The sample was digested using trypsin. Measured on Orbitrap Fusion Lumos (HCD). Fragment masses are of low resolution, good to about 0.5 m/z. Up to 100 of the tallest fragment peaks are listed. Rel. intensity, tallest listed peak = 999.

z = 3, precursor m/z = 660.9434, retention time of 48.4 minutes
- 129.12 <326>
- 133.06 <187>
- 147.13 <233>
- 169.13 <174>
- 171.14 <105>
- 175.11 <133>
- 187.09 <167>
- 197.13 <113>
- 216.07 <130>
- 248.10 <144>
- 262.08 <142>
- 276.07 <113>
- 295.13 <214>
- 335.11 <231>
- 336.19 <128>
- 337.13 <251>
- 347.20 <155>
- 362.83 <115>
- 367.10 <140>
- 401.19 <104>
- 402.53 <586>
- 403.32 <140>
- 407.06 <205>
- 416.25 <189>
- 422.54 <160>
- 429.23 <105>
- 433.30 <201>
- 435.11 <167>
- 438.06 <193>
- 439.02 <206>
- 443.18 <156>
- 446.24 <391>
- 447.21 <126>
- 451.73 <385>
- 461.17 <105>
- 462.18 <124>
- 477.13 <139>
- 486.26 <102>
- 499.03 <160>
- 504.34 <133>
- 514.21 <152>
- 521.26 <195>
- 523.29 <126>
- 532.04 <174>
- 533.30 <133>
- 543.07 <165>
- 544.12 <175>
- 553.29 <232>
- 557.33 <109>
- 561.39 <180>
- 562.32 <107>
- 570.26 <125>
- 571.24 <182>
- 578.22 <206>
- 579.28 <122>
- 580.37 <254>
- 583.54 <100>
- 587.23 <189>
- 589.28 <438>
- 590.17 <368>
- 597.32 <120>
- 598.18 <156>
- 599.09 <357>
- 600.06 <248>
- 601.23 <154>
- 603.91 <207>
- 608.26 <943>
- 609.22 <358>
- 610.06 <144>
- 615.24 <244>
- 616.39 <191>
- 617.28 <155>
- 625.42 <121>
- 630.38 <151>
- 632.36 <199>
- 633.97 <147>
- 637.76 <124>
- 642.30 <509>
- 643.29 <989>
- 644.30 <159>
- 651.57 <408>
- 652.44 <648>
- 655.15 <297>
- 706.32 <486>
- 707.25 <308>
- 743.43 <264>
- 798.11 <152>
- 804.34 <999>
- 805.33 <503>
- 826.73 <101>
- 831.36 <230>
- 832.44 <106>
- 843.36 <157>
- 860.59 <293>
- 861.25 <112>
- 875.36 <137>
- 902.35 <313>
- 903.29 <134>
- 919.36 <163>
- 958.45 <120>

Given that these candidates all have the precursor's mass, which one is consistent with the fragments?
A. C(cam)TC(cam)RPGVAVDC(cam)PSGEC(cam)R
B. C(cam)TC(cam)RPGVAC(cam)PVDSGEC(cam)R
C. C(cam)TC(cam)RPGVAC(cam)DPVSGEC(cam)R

C(cam)TC(cam)RPGVAC(cam)DPVSGEC(cam)R, labeled C.

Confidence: high, 99%
Peak annotations: a1+ 133.06, y1+ 175.11, b2+ 262.08, y2+ 335.11, b8++ 451.73, y4+ 521.26, b4+ 578.22, b10++ 589.28, y5+ 608.26, y5+ M+1 609.22, y11++ 625.42, b11++ 637.76, p-H2O+++ 655.15, y7+ 804.34, y7+ M+1 805.33, b7+ 831.36, b7+ M+1 832.44, y15++ 860.59, b8+ 902.35, b8+ M+1 903.29, y8+ 919.36